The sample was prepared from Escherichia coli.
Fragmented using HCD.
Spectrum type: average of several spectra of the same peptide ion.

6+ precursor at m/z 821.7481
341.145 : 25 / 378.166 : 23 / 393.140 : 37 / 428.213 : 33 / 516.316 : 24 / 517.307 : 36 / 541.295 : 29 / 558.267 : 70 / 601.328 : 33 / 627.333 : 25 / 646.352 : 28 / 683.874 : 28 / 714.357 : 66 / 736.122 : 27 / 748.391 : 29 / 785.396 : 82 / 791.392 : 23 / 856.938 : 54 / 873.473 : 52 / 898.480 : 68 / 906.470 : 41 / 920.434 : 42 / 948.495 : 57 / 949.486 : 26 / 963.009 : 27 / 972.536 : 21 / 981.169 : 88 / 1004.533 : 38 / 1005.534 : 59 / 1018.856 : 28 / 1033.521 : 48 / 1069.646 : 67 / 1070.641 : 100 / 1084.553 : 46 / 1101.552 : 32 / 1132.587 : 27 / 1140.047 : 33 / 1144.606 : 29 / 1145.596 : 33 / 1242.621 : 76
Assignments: 516.316 [y(4)], 1004.533 [y(8)], 1101.552 [y(19)^2], 981.169 [y(26)^3], 1018.856 [y(27)^3], 791.392 [b(7)], 920.434 [b(8)], 1033.521 [b(9)], 1132.587 [b(10)], 856.938 [y(14)-H2O^2], 1005.534 [a(9)], 341.145 [internal PNE], 378.166 [internal DYV], 393.140 [internal NDY], 428.213 [internal NEAL], 541.295 [internal FQHK]
Putative peptide: DKYGLDVELVTFNDYVLPNEALSKGDIDAN(deam)AFQHKPYLDQQLK [55%]; else DKYGLDVELVTFN(deam)DYVLPNEALSKGDIDANAFQHKPYLDQQLK [20%]; else DKYGLDVELVTFNDYVLPN(deam)EALSKGDIDANAFQHKPYLDQQLK [10%]
Same sequence; the site is what is uncertain.